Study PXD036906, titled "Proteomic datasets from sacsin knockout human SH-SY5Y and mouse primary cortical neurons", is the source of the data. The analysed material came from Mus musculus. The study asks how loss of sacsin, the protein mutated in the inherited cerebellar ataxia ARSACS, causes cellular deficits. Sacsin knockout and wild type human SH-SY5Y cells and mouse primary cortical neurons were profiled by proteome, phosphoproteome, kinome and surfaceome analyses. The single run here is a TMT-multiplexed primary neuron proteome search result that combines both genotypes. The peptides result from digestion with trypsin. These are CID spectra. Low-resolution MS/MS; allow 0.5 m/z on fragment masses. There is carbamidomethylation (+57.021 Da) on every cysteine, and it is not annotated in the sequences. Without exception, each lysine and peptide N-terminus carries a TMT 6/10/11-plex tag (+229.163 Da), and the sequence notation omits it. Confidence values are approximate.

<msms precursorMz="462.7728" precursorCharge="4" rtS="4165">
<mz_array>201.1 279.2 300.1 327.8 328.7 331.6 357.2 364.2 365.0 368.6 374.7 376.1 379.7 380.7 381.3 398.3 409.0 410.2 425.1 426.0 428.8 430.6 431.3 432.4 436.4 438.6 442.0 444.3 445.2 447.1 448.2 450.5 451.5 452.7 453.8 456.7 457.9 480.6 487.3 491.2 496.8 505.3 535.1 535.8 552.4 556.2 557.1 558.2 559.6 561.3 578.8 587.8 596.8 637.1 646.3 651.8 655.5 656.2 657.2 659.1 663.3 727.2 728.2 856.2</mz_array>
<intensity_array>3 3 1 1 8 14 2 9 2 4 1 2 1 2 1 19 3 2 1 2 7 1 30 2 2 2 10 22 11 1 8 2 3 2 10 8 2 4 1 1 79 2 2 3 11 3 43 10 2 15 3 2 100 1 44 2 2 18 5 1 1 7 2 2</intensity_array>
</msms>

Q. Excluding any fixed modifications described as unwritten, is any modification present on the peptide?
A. No, nothing to report.

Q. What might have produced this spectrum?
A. TLIVAEPHVLHAYR
Confidence in the match: 99%
Lower-ranked matches: none found

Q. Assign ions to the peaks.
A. b4++ at 328.7; y8+++ at 331.6; b5++ at 364.2; y10+++ at 398.3; y3 at 409.0; y11+++ at 431.3; b2 at 444.3; y7++ at 448.2; y8++ at 496.8; b3 at 557.1; b3 13C at 558.2; y9++ at 561.3; y10++ at 596.8; y11++ at 646.3; b10++ at 651.8; b4 at 656.2; b4 13C at 657.2; b5 at 727.2; b5 13C at 728.2; b6 at 856.2

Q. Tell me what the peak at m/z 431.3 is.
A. The peak at m/z 431.3 is assigned to y11+++, which represents the last 11 residues (VAEPHVLHAYR), charge 3+.

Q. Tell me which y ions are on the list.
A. y3, y7, y8, y9, y10 and y11.

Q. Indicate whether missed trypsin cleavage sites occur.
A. Zero.